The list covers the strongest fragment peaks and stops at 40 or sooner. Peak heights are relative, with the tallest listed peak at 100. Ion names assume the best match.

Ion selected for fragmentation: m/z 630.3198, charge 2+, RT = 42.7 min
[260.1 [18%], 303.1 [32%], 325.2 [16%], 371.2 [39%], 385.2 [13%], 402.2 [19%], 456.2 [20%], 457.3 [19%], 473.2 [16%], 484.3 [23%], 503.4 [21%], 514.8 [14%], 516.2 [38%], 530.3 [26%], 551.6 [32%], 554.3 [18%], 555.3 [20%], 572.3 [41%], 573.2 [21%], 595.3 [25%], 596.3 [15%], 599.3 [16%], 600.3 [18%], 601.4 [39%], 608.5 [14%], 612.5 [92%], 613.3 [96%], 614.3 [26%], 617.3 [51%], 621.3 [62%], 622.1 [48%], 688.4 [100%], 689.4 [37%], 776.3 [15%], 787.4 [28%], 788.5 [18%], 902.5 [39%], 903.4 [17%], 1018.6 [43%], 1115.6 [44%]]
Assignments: y2 +QR (303.1) | y3 +V (402.2) | y4 +T (503.4) | y5 +N (617.3) | y6 +A (688.4) | y7 +V (787.4) | y8 +D (902.5) | y9++ +Q (516.2) | y10++ +A (551.6) | y11++ +S (595.3) | b5 (473.2) | b6 +V (572.3) | y5-H2O (599.3) | y5-NH3 (600.3) | b5-NH3 (456.2) | b6-H2O (554.3) | b6-NH3 (555.3) | y3-NH3 or y7-H2O++ (385.2) | parent-H2O++ (621.3) | b6 iso1 (573.2) | y6 iso1 (689.4) | y7 iso1 (788.5) | y8 iso1 (903.4)
Call: ASAQDVANTVQR (confidence 99%)
PTMs: none | Precursor mass error: -1.2 ppm | Share of listed intensity explained: 54% | Backbone bonds with an ion: 10 of 11 | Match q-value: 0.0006 | Neutral mass: 1258.625 Da

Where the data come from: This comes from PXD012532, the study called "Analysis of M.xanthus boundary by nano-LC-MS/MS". Source organism: Myxococcus xanthus DK 1622. Colony cells at interaction zone scraped from CTT agar, sonicated in PBS, reduced/alkylated, filter desalted, trypsin in-solution digest, ZipTip C18; nano-LC C18 (Reprosil) 120 min gradient, LTQ Orbitrap Velos Pro, DDA top10 CID. Sample details: strain: DK1622; material: colony cells from interaction zone; medium: CTT agar (1.5%); pairing: wild type with wild type (non-boundary); genotype: wild type. enzyme=trypsin. These are CID spectra acquired on LTQ Orbitrap Velos. Fragments were measured at unit resolution, so match them within 0.5 m/z.